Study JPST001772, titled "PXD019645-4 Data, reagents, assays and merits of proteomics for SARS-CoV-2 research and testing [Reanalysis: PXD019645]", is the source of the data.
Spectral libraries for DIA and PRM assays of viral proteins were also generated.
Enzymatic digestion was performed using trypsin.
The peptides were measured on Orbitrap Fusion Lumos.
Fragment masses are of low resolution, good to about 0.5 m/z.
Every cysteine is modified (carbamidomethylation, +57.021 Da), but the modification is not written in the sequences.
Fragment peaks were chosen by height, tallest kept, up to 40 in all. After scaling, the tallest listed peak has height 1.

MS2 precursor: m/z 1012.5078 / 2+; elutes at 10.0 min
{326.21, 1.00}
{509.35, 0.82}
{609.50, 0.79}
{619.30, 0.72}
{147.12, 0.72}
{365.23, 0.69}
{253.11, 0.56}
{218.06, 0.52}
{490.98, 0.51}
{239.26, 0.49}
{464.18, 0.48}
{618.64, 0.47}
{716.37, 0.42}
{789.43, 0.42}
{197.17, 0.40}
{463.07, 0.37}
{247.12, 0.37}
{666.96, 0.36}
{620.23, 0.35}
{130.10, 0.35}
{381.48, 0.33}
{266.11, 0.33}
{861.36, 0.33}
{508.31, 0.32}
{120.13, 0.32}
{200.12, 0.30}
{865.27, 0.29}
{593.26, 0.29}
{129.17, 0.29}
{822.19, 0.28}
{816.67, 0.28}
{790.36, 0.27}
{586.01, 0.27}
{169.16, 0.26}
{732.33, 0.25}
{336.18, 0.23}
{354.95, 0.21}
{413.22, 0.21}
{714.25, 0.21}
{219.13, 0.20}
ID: THDHQLESSLSPVEVFAK (firm)
Mods: none
Calculated monoisotopic mass: 2023.0011 Da
Precursor mass error: -0.0 ppm
Cleavages seen: 12 of 17
Residues whose order the peaks leave open: T1-H2, D3-H4, S8-S11
Ion assignments: 120.13 = Imm-F, 129.17 = y1-H2O, 147.12 = y1, 200.12 = y2-H2O, 218.06 = y2, 239.26 = b2, 326.21 = a3, 336.18 = b3-H2O, 365.23 = y3, 464.18 = y4, 490.98 = b4, 593.26 = y5, 619.30 = b5, 620.23 = b5+i, 666.96 = b12(2+), 714.25 = b6-H2O, 732.33 = b6, 789.43 = y7, 790.36 = y7+i, 861.36 = b7